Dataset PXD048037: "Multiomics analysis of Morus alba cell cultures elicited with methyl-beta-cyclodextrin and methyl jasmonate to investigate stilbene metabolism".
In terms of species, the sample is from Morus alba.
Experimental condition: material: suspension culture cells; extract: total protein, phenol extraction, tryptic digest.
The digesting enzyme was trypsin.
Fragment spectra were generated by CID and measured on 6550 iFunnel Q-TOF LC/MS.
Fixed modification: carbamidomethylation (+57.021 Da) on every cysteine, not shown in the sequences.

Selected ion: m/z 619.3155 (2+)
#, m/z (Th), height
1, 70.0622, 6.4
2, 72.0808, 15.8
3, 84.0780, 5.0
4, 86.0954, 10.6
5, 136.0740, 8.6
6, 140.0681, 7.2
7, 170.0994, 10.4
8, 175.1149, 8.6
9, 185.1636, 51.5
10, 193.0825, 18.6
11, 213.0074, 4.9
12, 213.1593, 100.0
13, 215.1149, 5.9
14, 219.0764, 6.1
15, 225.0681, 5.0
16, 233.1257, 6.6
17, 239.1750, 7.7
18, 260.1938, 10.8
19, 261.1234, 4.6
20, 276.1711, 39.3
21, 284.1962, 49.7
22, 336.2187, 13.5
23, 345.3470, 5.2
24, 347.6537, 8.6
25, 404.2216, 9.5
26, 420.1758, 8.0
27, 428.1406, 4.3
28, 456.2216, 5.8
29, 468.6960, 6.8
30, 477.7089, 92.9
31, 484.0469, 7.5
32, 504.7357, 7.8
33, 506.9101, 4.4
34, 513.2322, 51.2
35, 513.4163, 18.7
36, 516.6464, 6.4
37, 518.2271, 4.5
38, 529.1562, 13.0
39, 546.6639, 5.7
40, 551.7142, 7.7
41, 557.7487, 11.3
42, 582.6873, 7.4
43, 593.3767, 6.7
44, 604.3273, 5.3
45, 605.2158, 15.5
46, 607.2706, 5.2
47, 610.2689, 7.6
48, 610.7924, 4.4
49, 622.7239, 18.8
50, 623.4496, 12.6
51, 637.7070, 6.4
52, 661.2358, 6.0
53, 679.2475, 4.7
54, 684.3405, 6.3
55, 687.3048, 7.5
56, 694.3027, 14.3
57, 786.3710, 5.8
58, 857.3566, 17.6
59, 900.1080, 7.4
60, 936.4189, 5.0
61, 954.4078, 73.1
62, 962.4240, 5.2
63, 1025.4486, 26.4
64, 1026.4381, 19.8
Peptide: VLAPYSSEDTR (prob. 0.90)
Modifications: none; Chemical formula: C53H84N14O20; Calculated monoisotopic mass: 1236.5986 Da; Precursor mass error: +14.4 ppm; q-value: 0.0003; Residues the ladder does not order: V1-L2, S7-D9, T10-R11
Annotation: Imm-P = 70.0622; Imm-V = 72.0808; Imm-L/I = 86.0954; Imm-Y = 136.0740; a2 = 185.1636; b2 = 213.1593; int PY-CO = 233.1257; int PY = 261.1234; y2 = 276.1711; b3 = 284.1962; y6^2 = 347.6537; y7-H2O^2 = 420.1758; y8^2 = 477.7089; y9^2 = 513.2322; y5 = 607.2706; precursor-NH3^2 = 610.7924; y6 = 694.3027; y7 = 857.3566; y8-H2O = 936.4189; y8 = 954.4078; y9 = 1025.4486